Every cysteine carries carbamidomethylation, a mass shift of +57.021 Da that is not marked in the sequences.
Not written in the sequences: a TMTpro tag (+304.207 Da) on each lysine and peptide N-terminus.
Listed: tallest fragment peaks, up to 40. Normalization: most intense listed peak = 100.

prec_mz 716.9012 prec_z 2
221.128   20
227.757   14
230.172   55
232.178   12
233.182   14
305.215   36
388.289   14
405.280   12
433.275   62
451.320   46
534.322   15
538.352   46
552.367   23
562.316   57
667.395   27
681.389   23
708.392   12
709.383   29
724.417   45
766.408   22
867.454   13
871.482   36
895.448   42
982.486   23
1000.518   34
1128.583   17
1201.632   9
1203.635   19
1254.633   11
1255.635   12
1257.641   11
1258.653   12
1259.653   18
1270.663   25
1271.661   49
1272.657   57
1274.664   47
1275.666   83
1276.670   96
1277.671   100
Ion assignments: 451.320 -> y1 +K, 538.352 -> y2 +S, 667.395 -> y3 +E, 724.417 -> y4 +G, 871.482 -> y5 +F, 433.275 -> b1 +Q, 562.316 -> b2 +E, 709.383 -> b3 +F, 766.408 -> b4 +G, 895.448 -> b5 +E, 982.486 -> b6 +S, 405.280 -> a1, 534.322 -> a2, 681.389 -> a3, 867.454 -> a5, 708.392 -> parent-NH3++, 305.215 -> intact tag
Hits:
1. QEFGESK: 99%
Chemical formula: C51[13C]14H103N11[15N]4O20 | Calculated monoisotopic mass: 1431.7855 Da | Cleavages seen: 6 of 6 | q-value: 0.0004 | Protein match: Methylmalonyl-CoA mutase, mitochondrial (MMUT, P22033) | Species: Homo sapiens

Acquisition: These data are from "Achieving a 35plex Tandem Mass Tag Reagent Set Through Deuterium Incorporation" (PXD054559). Species: Homo sapiens. Experimental condition: material: cells. Protein digestion was performed with trypsin. These are HCD spectra.